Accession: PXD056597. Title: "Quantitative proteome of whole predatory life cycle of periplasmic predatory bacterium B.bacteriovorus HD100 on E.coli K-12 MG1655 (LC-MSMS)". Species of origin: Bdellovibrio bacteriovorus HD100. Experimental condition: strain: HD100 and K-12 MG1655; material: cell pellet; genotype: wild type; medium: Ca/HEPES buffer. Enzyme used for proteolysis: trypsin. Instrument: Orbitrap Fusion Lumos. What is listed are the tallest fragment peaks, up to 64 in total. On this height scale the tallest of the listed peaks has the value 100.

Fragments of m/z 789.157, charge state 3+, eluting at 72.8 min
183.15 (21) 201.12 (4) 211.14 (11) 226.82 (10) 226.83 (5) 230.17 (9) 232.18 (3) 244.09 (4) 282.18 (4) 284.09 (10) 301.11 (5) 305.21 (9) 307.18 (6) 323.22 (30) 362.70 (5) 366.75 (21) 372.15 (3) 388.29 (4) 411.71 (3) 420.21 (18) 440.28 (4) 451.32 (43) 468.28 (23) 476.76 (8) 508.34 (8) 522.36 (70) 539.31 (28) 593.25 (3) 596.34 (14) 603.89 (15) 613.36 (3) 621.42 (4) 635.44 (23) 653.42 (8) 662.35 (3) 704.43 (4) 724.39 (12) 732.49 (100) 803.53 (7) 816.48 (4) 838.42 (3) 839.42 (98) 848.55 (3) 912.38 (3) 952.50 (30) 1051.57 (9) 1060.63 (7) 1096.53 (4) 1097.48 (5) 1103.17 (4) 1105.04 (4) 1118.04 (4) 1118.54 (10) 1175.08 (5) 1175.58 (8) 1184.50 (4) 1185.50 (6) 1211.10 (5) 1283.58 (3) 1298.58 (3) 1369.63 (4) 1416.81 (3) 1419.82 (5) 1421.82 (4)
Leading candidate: [+304.2071]-IIK[+304.2071]QDVPDNLIGK[+304.2071]
Est. probability: 90%
Modifications: a TMTpro tag on the N-terminus, a TMTpro tag on K3 and a TMTpro tag on K13; Matched intensity: 12%; Backbone bonds with an ion: 7 of 12; Protein: Chaperone protein ClpB (clpB, Q6MIV0); Residues: 219-231; Measured neutral mass: 2364.449 Da
Fragment annotation: intact tag (305.21) | y1 (451.32) | y2 (508.34) | b5^2 (603.89) | y3 (621.42) | b6^2 (653.42) | b9^2 (816.48) | y5 (848.55) | y7 (1060.63)